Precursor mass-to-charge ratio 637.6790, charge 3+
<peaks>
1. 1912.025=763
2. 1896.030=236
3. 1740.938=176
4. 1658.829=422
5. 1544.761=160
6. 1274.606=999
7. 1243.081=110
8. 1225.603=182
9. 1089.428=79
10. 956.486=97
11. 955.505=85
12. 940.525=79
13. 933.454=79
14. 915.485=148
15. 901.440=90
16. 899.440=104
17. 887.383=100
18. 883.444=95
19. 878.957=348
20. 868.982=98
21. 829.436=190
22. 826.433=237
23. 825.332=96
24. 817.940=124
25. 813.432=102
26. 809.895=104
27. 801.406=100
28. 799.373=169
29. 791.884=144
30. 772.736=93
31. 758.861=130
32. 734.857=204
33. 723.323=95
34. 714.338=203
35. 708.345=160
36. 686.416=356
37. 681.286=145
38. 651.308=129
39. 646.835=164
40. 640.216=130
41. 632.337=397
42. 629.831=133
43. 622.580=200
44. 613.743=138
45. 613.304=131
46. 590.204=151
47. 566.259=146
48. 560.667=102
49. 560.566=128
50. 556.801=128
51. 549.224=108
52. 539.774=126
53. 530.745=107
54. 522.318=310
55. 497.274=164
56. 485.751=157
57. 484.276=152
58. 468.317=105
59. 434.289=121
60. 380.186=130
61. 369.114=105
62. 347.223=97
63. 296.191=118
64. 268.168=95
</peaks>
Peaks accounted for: y(3) 347.223, b(4) 468.317, b(5)-NH3 522.318, y(11)²⁺ 613.304, b(6) 686.416, y(7) 826.433, y(16)²⁺ 878.957, b(8) 915.485, y(11) 1225.603, y(14) 1544.761
Best match: (+26)-KVITAFNDGLNHLDSLK
Conf.: 0.85
Monoisotopic mass: 1910.0262 Da; Share of listed intensity explained: 19%; Backbone bonds with an ion: 7 of 16; Order not fixed by the main ion series: V2-I3, A5-F6, N7-D8, G9-L10, N11-D14, S15-K17

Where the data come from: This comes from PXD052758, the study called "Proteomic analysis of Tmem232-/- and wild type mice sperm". Sample origin: Mus musculus. Recorded for this sample: material: sperm from caudal epididymis; time: 8 weeks old; multiplexed genotypes: Tmem232 knockout and wild type. Protein cleavage by trypsin. Source instrument: timsTOF Pro. The software merged each recognised isotope cluster into one peak at charge 1.